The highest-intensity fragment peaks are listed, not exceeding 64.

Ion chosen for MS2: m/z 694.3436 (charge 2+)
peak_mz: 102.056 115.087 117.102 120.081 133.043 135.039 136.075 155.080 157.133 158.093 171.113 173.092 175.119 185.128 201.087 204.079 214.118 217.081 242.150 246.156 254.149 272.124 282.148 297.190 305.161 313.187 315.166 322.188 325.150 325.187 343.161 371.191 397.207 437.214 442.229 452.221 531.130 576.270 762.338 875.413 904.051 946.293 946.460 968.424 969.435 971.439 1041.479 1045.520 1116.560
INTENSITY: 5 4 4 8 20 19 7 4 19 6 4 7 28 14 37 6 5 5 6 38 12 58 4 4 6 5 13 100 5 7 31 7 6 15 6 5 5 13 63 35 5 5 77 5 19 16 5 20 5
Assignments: 175.12 -> y1 +R; 246.16 -> y2 +A; 576.27 -> y5 +SQD; 762.34 -> y7 +GE; 875.41 -> y8 +L; 946.46 -> y9 +A; 1045.52 -> y10 +V; 1116.56 -> y11 +A; 201.09 -> b2 +AE; 272.12 -> b3 +A; 343.16 -> b4 +A; 442.23 -> b5 +V; 158.09 -> y1-NH3; 325.15 -> b4-H2O; 173.09 -> a2; 315.17 -> a4; 157.13 -> int AL-CO; 171.11 -> int AV; 185.13 -> int AL; 217.08 -> int ES; 242.15 -> int AAV; 313.19 -> int AAVA; 371.19 -> int EAAV; 102.06 -> imm(E)
Candidate sequences:
- AEAAVALGESQDAR, almost certain, 99%
Modifications: none; Molecular formula: C56H94N18O23; Mass error: -0.9 ppm; Share of listed intensity explained: 63%; Backbone bonds with an ion: 9 of 13; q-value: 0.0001; From protein: PBS lyase HEAT-like repeat protein (MXAN_3838, Q1D5Q3); Residues: 69-82; Species: Myxococcus xanthus; Order not shown by the fragments: A1-E2, G8-E9, S10-D12

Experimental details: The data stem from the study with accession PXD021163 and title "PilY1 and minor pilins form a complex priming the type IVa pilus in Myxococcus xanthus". Organism of origin: Myxococcus xanthus DK 1622. Conditions of this sample: strain: DK1622 derivative. The proteins had been digested by trypsin. Acquired on Q Exactive.